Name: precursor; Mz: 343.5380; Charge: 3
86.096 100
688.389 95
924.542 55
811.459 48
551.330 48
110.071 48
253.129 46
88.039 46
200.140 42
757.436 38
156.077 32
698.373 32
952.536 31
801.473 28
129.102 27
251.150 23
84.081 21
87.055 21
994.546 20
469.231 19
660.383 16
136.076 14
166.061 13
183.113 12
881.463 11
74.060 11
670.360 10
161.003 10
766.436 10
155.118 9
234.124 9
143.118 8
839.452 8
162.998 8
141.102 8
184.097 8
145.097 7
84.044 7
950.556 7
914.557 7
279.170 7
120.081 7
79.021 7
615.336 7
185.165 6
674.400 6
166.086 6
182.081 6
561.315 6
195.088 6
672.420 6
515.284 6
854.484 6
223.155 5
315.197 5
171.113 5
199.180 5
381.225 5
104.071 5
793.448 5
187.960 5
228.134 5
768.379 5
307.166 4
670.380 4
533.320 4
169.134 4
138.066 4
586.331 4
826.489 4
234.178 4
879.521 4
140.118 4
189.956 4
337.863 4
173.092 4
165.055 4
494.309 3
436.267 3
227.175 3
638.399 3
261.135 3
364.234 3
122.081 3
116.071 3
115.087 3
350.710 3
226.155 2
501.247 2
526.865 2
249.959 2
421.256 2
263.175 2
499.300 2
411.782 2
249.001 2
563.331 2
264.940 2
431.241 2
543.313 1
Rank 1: NLIHGLKPH
Reliability: very strong
Modified residues: none
Monoisotopic mass: 1027.5927 Da
Mass error: -0.5 ppm
Explained intensity: 41%
From protein: Phospholipase D1 (PLD1, Q13393)
Observed mass: 1027.592 Da
Fragment assignments:
m/z 86.096: Imm-L/I
m/z 688.389: y6
m/z 551.330: y5
m/z 110.071: Imm-H
m/z 253.129: y2
m/z 200.140: a2
m/z 156.077: y1
m/z 801.473: y7
m/z 84.081: Imm-K-NH3
m/z 87.055: a1
m/z 914.557: y8
m/z 381.225: y3
m/z 228.134: b2
m/z 138.066: y1-H2O
m/z 337.863: precursor-NH3+++
m/z 494.309: y4
m/z 436.267: HGLK internal
m/z 364.234: LIH internal
m/z 421.256: LIHG internal

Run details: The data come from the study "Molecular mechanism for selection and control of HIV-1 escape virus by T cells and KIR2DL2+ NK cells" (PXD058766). The study covers Homo sapiens and Human immunodeficiency virus 1. Sample conditions: strain: CD4.221-C*12:02; material: B lymphoblastoid cells; treatment: HIV-1 NL4-3 PolV472A infection; genotype: virus Pol V472A mutant; time: 3 days post infection; extract: HLA class I peptides (W6/32 immunoprecipitation); fraction: even fraction pool. Proteolytic digestion was not part of the sample preparation. Instrument of acquisition: Q Exactive HF.